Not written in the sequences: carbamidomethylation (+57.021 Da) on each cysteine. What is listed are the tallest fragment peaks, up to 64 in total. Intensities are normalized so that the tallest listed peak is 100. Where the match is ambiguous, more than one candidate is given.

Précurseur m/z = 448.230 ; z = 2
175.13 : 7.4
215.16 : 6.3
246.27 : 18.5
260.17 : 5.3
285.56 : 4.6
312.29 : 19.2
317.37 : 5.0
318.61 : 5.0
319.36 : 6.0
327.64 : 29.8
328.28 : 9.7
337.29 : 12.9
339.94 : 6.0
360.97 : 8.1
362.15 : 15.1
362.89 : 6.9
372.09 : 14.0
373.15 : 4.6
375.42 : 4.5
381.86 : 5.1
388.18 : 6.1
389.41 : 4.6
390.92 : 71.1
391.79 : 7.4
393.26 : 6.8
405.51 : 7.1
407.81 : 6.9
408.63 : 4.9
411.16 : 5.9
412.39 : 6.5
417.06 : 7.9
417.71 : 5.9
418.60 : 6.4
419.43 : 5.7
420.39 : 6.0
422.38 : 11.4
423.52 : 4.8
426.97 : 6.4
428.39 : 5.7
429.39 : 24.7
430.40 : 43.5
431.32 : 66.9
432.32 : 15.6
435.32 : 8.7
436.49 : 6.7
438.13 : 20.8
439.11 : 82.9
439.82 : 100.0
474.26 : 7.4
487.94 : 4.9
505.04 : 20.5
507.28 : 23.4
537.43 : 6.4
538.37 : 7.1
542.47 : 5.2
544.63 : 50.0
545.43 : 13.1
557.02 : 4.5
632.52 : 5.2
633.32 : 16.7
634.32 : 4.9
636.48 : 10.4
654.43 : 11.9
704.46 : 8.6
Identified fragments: {"b2+": 246.27, "y2+": 260.17, "prec-H2O++": 439.11, "y5-NH3+": 633.32, "y5-NH3+ isotope": 634.32}
Best candidate: NMSRM[Oxidation]LK
Probability: 50%
Next best: other - 50%

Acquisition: The specimen is from Homo sapiens. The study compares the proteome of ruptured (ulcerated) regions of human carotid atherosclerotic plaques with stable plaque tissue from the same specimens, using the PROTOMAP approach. The sample: material: carotid atherosclerotic plaque tissue; clinical group: carotid atherosclerosis; method: SDS-PAGE in-gel tryptic digest, label-free LC-MS/MS; fraction: gel band 3. The protease used was trypsin. Spectra were acquired by CID fragmentation. Low-resolution MS/MS; allow 0.5 m/z on fragment masses.